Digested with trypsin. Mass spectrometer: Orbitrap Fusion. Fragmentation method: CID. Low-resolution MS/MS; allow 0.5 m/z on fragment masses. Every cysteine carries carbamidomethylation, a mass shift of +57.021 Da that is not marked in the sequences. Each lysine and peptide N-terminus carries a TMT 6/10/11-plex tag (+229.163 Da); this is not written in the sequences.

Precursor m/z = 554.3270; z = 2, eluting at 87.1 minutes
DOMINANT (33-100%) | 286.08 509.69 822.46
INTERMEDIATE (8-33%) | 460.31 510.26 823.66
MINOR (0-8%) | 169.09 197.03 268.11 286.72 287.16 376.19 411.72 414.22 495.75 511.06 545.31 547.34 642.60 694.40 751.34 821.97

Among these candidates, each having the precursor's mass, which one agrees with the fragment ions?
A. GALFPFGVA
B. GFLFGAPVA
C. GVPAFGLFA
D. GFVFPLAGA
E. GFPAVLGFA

Answer: B
Matched b and y ions: 1 for A, 7 for B, 1 for C, 1 for D and 1 for E.

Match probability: 0.99
Assignments:
- 268.11: y3-H2O
- 286.08: y3
- 414.22: y5
- 545.31: precursor-H2O^2
- 547.34: b3
- 694.40: b4
- 751.34: b5
- 822.46: b6
- 823.66: b6 13C